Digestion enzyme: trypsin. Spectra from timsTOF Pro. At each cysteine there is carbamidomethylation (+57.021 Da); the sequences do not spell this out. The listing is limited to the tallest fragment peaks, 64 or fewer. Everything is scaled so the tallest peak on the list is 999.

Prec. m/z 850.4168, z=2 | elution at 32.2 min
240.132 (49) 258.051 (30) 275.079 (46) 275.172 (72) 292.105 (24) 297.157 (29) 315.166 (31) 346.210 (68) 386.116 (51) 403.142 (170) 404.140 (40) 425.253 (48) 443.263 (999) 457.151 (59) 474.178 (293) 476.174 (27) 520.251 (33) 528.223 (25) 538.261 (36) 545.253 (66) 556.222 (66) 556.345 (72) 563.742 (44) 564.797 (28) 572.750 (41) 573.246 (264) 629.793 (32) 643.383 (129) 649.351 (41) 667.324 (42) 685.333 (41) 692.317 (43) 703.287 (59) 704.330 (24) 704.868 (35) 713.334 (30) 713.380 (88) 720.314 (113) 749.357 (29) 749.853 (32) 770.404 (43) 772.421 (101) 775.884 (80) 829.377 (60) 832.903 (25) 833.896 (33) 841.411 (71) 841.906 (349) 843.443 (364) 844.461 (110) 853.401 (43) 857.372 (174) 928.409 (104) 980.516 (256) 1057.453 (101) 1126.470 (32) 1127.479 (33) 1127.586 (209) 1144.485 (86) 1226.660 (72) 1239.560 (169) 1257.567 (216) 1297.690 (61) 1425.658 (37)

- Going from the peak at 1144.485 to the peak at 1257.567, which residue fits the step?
  The spacing comes out at 113.082. That corresponds to leucine or isoleucine (L/I), residue mass 113.084.

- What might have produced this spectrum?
  CNQAVFHAESIPAAGK (confidence 99%)

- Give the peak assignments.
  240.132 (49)[?] 258.051 (30)[b(2)-NH3] 275.079 (46)[b(2)] 275.172 (72)[y(3)] 292.105 (24)[?] 297.157 (29)[internal PAAG] 315.166 (31)[?] 346.210 (68)[y(4)] 386.116 (51)[b(3)-NH3] 403.142 (170)[b(3)] 404.140 (40)[?] 425.253 (48)[?] 443.263 (999)[y(5)] 457.151 (59)[b(4)-NH3] 474.178 (293)[b(4)] 476.174 (27)[?] 520.251 (33)[?] 528.223 (25)[?] 538.261 (36)[?] 545.253 (66)[a(5)] 556.222 (66)[b(5)-NH3] 556.345 (72)[y(6)] 563.742 (44)[b(10)-H2O++] 564.797 (28)[?] 572.750 (41)[b(10)++] 573.246 (264)[b(5)] 629.793 (32)[?] 643.383 (129)[y(7)] 649.351 (41)[y(13)++] 667.324 (42)[?] 685.333 (41)[?] 692.317 (43)[a(6)] 703.287 (59)[b(6)-NH3] 704.330 (24)[b(13)-H2O++] 704.868 (35)[y(14)-NH3++] 713.334 (30)[b(13)++] 713.380 (88)[y(14)++] 720.314 (113)[b(6)] 749.357 (29)[?] 749.853 (32)[?] 770.404 (43)[y(15)++] 772.421 (101)[y(8)] 775.884 (80)[?] 829.377 (60)[a(7)] 832.903 (25)[?] 833.896 (33)[?] 841.411 (71)[prec-H2O++] 841.906 (349)[prec-NH3++] 843.443 (364)[?] 844.461 (110)[?] 853.401 (43)[?] 857.372 (174)[b(7)] 928.409 (104)[b(8)] 980.516 (256)[y(10)] 1057.453 (101)[b(9)] 1126.470 (32)[b(10)-H2O] 1127.479 (33)[b(10)-H2O M+1] 1127.586 (209)[y(11)] 1144.485 (86)[b(10)] 1226.660 (72)[y(12)] 1239.560 (169)[b(11)-H2O] 1257.567 (216)[b(11)] 1297.690 (61)[y(13)] 1425.658 (37)[b(13)]

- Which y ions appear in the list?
  y3, y4, y5, y6, y7, y8, y10, y11, y12, y13, y14 and y15.

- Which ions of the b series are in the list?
  b2, b3, b4, b5, b6, b7, b8, b9, b10, b11 and b13.